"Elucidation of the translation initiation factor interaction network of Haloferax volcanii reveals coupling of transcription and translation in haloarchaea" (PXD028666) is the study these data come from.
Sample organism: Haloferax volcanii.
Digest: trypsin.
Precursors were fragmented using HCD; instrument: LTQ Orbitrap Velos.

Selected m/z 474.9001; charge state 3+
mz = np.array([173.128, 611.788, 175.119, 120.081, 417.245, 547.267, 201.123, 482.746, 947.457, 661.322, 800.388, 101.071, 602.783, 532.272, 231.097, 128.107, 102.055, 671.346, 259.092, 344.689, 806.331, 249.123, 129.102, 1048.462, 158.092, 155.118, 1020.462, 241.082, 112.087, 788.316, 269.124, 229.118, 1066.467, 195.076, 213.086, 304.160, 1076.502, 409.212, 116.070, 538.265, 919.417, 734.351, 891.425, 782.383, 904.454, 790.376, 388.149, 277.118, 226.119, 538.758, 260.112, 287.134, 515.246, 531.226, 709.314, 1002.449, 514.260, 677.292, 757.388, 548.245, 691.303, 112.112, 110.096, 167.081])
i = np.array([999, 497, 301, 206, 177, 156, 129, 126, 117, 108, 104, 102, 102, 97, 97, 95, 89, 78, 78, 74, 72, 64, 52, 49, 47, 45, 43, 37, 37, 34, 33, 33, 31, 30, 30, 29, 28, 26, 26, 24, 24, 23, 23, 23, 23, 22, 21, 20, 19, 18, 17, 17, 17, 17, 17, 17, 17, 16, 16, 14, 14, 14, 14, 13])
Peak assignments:
102.06 → immonium E
112.09 → immonium R-NH3
120.08 → immonium F
158.09 → y1-NH3
173.13 → a2
175.12 → y1
201.12 → b2
229.12 → internal-VE
231.10 → internal-EE-CO
241.08 → internal-EE-H2O
249.12 → internal-EF-CO
259.09 → internal-EE
277.12 → internal-EF
287.13 → y2-NH3
304.16 → y2
344.69 → y5^2
409.21 → y6^2
417.25 → y3
482.75 → y7^2
514.26 → y4-H2O
515.25 → y4-NH3
532.27 → y4
538.27 → y8-H2O^2
538.76 → y8-NH3^2
547.27 → y8^2
548.25 → internal-FERD
602.78 → y9-H2O^2
611.79 → y9^2
661.32 → y10^2
671.35 → y5-NH3
800.39 → y6-NH3
891.43 → b7
947.46 → y7-NH3
1076.50 → y8-NH3
Peptide: TVEEFERDLER
How sure: 99%
PTMs: none; Calculated monoisotopic mass: 1421.6787 Da; Bond coverage: 10 of 10